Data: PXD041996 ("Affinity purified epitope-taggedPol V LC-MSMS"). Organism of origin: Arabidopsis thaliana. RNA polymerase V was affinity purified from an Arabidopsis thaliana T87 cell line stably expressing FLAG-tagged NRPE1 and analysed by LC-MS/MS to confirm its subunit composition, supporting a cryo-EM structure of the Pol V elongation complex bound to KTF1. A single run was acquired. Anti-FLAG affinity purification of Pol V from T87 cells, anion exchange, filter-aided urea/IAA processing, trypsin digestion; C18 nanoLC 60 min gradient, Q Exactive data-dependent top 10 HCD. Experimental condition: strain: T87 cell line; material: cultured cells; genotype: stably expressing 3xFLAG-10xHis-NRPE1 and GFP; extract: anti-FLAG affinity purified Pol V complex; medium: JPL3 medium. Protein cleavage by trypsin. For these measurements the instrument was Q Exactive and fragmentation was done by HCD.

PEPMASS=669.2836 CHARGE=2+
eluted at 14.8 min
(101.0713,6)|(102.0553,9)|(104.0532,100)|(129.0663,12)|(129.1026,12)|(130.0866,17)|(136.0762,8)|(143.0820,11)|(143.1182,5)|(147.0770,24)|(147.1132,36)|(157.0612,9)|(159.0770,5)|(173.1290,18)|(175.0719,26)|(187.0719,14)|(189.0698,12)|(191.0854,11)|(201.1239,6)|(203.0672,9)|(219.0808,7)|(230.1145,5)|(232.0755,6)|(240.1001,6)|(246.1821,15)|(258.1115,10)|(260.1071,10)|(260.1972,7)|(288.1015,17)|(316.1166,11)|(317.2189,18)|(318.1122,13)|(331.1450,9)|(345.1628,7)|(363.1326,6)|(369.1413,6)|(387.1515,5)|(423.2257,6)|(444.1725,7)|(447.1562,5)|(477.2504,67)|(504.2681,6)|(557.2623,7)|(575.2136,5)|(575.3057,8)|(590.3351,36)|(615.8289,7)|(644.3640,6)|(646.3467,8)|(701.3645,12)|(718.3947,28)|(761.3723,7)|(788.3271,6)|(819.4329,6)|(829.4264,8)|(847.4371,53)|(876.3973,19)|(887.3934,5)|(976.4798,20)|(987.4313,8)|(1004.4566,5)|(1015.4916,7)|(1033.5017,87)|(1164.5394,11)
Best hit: SDMQDDAADEIK - 99%
Modifications: none
Calculated monoisotopic mass: 1336.5453 Da
Intensity explained: 32%
Backbone bonds with an ion: 9 of 11
Termini: one end was not made by the enzyme
Order not fixed by the main ion series: S1-D2, D9-E10
Marked peaks: Imm-Q (101.0713); Imm-E (102.0553); Imm-M (104.0532); y1-18 (129.1026); y1-17 (130.0866); y1 (147.1132); a2 (175.0719); b2 (203.0672); internal DAA (258.1115); y2 (260.1972); internal ADE (316.1166); internal AADE (387.1515); y4 (504.2681); y5 (575.3057); y6 (646.3467); y7 (761.3723); y8 (876.3973); y9-17 (987.4313); y9 (1004.4566)